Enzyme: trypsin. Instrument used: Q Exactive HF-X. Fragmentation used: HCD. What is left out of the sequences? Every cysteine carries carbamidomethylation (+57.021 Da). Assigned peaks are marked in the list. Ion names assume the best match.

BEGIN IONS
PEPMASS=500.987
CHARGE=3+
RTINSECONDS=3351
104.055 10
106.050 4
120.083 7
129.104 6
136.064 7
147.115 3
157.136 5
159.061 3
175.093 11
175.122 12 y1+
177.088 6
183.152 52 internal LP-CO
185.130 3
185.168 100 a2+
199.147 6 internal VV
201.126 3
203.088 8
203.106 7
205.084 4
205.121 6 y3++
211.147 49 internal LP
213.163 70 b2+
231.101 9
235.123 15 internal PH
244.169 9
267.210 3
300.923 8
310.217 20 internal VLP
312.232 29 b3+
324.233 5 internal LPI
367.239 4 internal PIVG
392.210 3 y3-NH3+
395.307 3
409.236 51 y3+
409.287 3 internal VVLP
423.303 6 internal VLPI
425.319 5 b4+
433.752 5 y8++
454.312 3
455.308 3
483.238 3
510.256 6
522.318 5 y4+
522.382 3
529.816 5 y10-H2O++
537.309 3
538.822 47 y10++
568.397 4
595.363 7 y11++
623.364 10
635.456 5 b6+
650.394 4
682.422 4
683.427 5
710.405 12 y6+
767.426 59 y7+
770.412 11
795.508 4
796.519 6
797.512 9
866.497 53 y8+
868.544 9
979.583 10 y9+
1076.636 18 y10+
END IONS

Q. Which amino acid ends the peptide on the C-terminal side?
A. Arginine [R].

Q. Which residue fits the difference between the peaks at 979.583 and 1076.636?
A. Spacing 97.053 -> proline (P), residue mass 97.053.

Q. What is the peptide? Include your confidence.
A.
1) LVVLPIVGSTIPHR 99%

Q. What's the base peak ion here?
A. At m/z 185.168 the ion is a2+, which denotes the first 2 residues (LV), charge 1+, minus CO.